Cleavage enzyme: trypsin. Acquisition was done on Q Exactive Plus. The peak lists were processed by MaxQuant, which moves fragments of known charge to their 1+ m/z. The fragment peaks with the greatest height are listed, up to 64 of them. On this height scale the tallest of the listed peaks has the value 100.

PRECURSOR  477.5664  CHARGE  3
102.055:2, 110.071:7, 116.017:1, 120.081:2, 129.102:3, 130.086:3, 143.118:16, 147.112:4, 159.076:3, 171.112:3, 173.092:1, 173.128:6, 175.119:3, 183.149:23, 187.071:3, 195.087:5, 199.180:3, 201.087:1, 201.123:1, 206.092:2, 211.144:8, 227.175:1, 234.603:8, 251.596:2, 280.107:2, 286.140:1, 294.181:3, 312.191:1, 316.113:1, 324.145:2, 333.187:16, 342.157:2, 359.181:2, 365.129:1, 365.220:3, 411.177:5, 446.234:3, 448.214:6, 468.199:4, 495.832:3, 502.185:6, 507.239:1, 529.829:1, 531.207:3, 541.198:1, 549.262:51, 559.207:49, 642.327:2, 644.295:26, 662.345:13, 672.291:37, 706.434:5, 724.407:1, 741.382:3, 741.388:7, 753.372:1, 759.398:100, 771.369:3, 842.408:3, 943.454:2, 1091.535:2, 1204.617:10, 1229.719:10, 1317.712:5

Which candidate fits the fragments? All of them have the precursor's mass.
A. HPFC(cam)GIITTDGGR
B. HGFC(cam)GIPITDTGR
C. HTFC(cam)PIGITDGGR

Best fit: B
How many b and y ions match? 1 for A, 13 for B and 1 for C.

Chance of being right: 0.99
Peak labels: 110.071 -> H immonium | 120.081 -> F immonium | 143.118 -> internal GI-CO | 159.076 -> internal TG | 171.112 -> internal GI | 175.119 -> y1 | 183.149 -> internal IP-CO | 195.087 -> b2 | 211.144 -> internal IP | 251.596 -> b4++ | 280.107 -> b5++ | 294.181 -> internal PIT-H2O | 312.191 -> internal PIT | 324.145 -> b3-H2O | 333.187 -> y3 | 342.157 -> b3 | 365.129 -> internal GFC(cam) | 448.214 -> y4 | 502.185 -> b4 | 541.198 -> b5-H2O | 549.262 -> y5 | 559.207 -> b5 | 644.295 -> a6 | 662.345 -> y6 | 672.291 -> b6 | 741.388 -> y7-H2O | 759.398 -> y7